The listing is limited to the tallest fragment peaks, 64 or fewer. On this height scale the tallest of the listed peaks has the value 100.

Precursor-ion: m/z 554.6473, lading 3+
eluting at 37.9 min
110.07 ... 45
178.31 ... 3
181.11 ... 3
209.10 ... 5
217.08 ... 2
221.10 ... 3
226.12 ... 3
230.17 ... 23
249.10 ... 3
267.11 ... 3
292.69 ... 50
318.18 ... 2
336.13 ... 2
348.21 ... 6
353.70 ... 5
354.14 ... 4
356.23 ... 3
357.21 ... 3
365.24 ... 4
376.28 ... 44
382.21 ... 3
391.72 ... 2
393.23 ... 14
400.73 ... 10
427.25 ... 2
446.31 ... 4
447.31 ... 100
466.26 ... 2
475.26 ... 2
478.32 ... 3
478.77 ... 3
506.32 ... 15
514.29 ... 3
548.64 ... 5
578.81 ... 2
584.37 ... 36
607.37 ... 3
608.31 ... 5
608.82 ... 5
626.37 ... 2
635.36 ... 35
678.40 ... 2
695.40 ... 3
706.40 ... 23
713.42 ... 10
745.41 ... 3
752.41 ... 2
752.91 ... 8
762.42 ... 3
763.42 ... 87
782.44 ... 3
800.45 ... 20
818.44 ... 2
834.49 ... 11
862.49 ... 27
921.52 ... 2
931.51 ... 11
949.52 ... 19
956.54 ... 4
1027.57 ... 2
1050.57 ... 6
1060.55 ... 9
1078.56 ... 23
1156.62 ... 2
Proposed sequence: (+229.16)-YIEAGVSEHAK(+229.16) (firm)
PTMs: a TMT 6/10/11-plex tag on the N-terminus and a TMT 6/10/11-plex tag on K11
Chemical formula: C69[13C]8H122N16[15N]2O22
Intensity explained: 93%
Bonds covered: 10 of 10
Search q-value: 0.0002
Observed mass: 1660.920 Da
Fragment matches:
447.31 y2
763.42 b5
292.69 y3 2+
110.07 Imm-H
376.28 y1
584.37 y3
635.36 b3
862.49 b6
1078.56 b8
230.17 cleaved tag
706.40 b4
800.45 y5
949.52 b7
506.32 b2
393.23 b1
931.51 b7-H2O
834.49 a6
400.73 y5 2+
713.42 y4
1060.55 b8-H2O
1050.57 a8
348.21 y4-H2O 2+
608.82 b9 2+ isotope
608.31 b9 2+
209.10 internal HA
548.64 p-H2O 3+
365.24 a1
354.14 internal SEH
956.54 y7
607.37 a3
695.40 y4-H2O
249.10 internal EH-H2O
478.32 a2
514.29 y8 2+
357.21 y4 2+
267.11 internal EH
478.77 y7 2+
181.11 internal HA-CO
745.41 b5-H2O
782.44 y5-H2O
578.81 y9 2+
1156.62 y9
678.40 a4
336.13 internal SEH-H2O
921.52 a7
1027.57 y8
217.08 internal SE
391.72 y5-H2O 2+

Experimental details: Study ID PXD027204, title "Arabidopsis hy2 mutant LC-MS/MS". The sample analysed here came from Arabidopsis thaliana. Enzyme: trypsin. The peptide ions were fragmented by HCD; the mass spectrometer was Orbitrap Fusion Lumos.